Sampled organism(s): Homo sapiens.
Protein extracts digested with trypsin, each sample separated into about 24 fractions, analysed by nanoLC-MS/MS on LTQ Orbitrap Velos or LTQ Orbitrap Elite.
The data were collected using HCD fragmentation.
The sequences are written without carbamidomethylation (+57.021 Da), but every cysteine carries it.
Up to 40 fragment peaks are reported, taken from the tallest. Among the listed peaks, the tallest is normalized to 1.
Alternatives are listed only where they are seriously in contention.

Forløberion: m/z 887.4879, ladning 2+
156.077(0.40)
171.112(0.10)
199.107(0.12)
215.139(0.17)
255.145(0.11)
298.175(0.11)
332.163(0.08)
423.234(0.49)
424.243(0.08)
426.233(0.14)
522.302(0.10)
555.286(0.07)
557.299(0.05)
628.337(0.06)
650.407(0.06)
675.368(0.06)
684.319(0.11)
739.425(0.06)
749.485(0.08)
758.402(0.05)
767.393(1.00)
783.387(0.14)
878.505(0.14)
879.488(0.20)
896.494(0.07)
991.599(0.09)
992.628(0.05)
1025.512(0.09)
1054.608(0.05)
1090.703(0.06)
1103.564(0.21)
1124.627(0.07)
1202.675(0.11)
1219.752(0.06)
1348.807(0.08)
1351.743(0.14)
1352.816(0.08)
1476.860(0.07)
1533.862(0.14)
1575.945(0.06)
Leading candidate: TPVQEEVIEVKVPAVH
Estimated confidence: confident, 99%
Other possibilities: n/a
Elemental formula: C80H132N20O25
Calculated mass: 1772.9672 Da
Error: -3.4 ppm
Matched intensity: 44%
Cleavages seen: 11 of 15
Protein match: Titin (TTN, Q8WZ42)
Location: 10148-10163
Species: Homo sapiens
Neutral mass: 1772.961 Da
Stretches of unproven order: T1-P2, V10-K11, P13-A14
Labelled peaks:
y1: 156.077
y2: 255.145
y4: 423.234
y5: 522.302
y8: 878.505
y9: 991.599
b2: 199.107
b3: 298.175
b4: 426.233
b6: 684.319
b7: 783.387
b9: 1025.512
b12: 1351.743
y11-NH3: 1202.675
a2: 171.112